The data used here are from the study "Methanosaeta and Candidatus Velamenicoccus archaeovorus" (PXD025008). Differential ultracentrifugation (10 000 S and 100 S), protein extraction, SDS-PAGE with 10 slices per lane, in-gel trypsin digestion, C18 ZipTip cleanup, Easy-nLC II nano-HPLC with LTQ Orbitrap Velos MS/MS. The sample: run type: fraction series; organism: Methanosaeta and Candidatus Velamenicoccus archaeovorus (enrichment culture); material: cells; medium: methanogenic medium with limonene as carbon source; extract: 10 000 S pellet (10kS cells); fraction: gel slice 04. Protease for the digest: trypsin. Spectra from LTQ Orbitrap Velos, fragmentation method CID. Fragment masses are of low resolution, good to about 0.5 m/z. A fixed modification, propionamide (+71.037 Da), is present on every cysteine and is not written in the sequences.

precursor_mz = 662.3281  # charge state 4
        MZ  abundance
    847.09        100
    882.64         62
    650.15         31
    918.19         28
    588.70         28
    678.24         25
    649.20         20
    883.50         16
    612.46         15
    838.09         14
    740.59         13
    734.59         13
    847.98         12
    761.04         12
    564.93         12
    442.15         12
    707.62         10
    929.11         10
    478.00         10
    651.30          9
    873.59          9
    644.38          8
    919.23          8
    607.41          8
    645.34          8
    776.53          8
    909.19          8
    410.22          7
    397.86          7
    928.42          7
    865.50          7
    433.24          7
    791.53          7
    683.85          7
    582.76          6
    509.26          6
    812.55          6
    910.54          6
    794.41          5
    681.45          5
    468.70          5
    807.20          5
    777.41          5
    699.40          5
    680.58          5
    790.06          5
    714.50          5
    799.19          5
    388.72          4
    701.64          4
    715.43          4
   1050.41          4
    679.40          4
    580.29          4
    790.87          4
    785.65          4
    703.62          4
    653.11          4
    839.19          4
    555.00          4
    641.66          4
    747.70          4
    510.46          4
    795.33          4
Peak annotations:
y5+: 607.41
y6+: 678.24
y10+: 1050.41
y14++: 761.04
y16++: 847.09
y16+++: 564.93
y17++: 882.64
y17+++: 588.70
y18++: 918.19
y19+++: 650.15
y21+++: 707.62
y22+++: 740.59
b7+: 699.40
b8+: 812.55
b19++: 928.42
y16-H2O++: 838.09
y17-H2O++: 873.59
b4-H2O+: 410.22
b5-H2O+: 509.26
b6-H2O+: 580.29
b8-H2O+: 794.41
y4+ or b10++: 478.00
b13-H2O++ or y18+++: 612.46
y6+ 13C: 679.40
Rank 1: EVAQVATIAAN[Deamidated]GDNKIGSDIAEAMEK (confidence 70%); or EVAQVATIAANGDN[Deamidated]KIGSDIAEAMEK (confidence 25%)
These differ only in where the modification sits.